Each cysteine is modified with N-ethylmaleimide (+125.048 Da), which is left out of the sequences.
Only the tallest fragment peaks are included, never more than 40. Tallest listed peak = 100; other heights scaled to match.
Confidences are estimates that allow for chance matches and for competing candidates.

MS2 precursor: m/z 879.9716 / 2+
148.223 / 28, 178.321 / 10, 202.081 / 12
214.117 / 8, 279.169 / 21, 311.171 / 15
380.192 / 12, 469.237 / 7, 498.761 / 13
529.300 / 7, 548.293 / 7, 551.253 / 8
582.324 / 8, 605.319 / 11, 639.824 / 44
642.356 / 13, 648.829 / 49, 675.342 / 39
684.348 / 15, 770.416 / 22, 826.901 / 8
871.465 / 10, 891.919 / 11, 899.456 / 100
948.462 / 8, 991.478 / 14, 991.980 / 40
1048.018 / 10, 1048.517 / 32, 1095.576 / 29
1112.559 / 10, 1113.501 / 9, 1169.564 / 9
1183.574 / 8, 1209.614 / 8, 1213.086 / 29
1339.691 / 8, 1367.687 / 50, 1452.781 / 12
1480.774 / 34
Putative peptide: RITEAAQEPVNSAILF - 0.99
Precursor error: -1.4 ppm
Share of listed intensity explained: 68%
Bonds covered: 9 of 15
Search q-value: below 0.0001
Precursor neutral mass: 1757.929 Da
Explained peaks: {"202.081": "int NS", "214.117": "int VN", "279.169": "y2", "311.171": "int PVN", "469.237": "int PVNSA", "498.761": "b9(2+)", "548.293": "b10(2+)", "582.324": "int PVNSAI", "605.319": "b11(2+)", "639.824": "b12-H2O(2+)", "642.356": "b6", "648.829": "b12(2+)", "675.342": "b13-H2O(2+)", "684.348": "b13(2+)", "770.416": "b7", "871.465": "p-NH3(2+)", "899.456": "b8", "1095.576": "b10", "1209.614": "b11", "1339.691": "a13", "1367.687": "b13", "1452.781": "a14", "1480.774": "b14"}

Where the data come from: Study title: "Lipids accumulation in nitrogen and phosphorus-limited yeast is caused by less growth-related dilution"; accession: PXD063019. Species listed for the study: Yarrowia lipolytica and Rhodotorula toruloides. The sample: strain: IFO0880; material: cells; method: label-free data-dependent acquisition, Orbitrap Fusion Lumos. The proteins underwent trypsin digestion. Fragmentation mode: HCD.